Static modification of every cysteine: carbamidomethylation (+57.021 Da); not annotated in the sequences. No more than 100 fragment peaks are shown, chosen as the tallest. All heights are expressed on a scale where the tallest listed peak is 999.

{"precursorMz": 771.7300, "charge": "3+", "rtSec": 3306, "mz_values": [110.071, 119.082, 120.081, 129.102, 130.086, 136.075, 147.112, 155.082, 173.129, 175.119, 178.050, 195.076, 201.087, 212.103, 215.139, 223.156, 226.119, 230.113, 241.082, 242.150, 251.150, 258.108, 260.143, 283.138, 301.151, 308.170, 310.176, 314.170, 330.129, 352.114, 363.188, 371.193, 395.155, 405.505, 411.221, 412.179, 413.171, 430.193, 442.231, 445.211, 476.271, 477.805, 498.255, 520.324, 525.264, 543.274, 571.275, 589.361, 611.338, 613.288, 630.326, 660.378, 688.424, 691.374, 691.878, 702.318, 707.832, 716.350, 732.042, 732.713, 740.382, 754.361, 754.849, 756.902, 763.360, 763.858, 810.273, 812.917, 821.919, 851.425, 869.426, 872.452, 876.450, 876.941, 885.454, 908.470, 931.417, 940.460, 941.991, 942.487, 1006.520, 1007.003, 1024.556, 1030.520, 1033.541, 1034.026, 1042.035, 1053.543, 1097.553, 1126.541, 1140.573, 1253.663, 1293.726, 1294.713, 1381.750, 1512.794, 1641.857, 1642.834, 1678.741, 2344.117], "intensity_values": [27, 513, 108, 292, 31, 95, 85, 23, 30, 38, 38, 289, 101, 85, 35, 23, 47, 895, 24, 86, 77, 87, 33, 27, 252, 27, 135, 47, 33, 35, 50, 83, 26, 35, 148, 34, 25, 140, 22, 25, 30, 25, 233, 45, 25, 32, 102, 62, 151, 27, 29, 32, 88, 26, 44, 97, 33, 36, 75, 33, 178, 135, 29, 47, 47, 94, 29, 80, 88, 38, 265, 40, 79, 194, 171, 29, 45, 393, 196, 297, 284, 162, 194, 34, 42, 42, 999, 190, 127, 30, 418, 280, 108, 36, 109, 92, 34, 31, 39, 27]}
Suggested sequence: TQAEIQEMKEALRPLQAEAR isolated at M+1, likely; or TQAEIQEMKEALRPLQ(deam)AEAR, unlikely
Organism: Homo sapiens; Measured neutral mass: 2312.168 Da (M+1 peak)
Interpreted peaks, taking the likeliest candidate: [(1042.035, "y18 2+"), (230.113, "b2"), (1006.520, "y17 2+"), (301.151, "b3"), (876.941, "y15-NH3 2+"), (885.454, "y15 2+"), (430.193, "b4"), (1097.553, "y19-NH3 2+"), (212.103, "b2-H2O"), (371.193, "internal-EIQ"), (812.917, "y14-NH3 2+"), (876.450, "y15-H2O 2+"), (314.170, "internal-AEI"), (931.417, "b8"), (1033.541, "y18-NH3 2+"), (1034.026, "b18 2+"), (175.119, "y1"), (1641.857, "y14"), (412.179, "b4-H2O"), (543.274, "b5"), (283.138, "b3-H2O"), (413.171, "b4-NH3"), (525.264, "b5-H2O"), (442.231, "internal-QAEI")]

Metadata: Source organism: Homo sapiens. Digestion protease: trypsin. For these spectra the fragmentation method was HCD.